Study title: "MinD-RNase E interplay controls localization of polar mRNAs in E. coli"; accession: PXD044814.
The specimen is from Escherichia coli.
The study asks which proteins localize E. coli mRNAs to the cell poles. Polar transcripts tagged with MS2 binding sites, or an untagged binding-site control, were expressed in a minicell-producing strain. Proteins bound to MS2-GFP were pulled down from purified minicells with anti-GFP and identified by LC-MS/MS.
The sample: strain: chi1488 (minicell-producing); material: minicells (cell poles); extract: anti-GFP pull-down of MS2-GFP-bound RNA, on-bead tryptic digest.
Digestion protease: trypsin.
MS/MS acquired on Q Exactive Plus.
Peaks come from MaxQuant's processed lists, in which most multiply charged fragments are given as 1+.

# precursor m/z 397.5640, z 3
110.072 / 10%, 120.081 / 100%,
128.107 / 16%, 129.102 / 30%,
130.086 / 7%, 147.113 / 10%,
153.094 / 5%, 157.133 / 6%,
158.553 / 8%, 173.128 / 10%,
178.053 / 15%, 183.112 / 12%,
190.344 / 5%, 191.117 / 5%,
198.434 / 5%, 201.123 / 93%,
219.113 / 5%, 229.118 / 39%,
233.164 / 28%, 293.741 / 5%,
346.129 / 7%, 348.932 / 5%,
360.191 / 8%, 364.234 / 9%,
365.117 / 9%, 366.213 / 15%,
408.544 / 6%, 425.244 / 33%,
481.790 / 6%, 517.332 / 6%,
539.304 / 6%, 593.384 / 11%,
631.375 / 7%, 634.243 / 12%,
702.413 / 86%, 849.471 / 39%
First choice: LDLFANEKLK
Confidence: secure, 99%
Calculated mass: 1189.6707 Da
Explained intensity: 70%
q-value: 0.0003
Protein match: Fructose-1,6-bisphosphatase class 1 (fbp, Q8XCF0)
Location: 65-74
Order not shown by the fragments: E7-L9
Ions assigned:
110.072 / 10% <?>, 120.081 / 100% <imm F>,
128.107 / 16% <?>, 129.102 / 30% <y1-H2O>,
130.086 / 7% <y1-NH3>, 147.113 / 10% <y1>,
153.094 / 5% <?>, 157.133 / 6% <?>,
158.553 / 8% <?>, 173.128 / 10% <?>,
178.053 / 15% <?>, 183.112 / 12% <?>,
190.344 / 5% <?>, 191.117 / 5% <internal-FA-CO>,
198.434 / 5% <?>, 201.123 / 93% <a2>,
219.113 / 5% <internal-FA>, 229.118 / 39% <b2>,
233.164 / 28% <?>, 293.741 / 5% <?>,
346.129 / 7% <?>, 348.932 / 5% <?>,
360.191 / 8% <?>, 364.234 / 9% <?>,
365.117 / 9% <?>, 366.213 / 15% <?>,
408.544 / 6% <?>, 425.244 / 33% <y7 2+>,
481.790 / 6% <y8 2+>, 517.332 / 6% <y4>,
539.304 / 6% <y9 2+>, 593.384 / 11% <?>,
631.375 / 7% <y5>, 634.243 / 12% <?>,
702.413 / 86% <y6>, 849.471 / 39% <y7>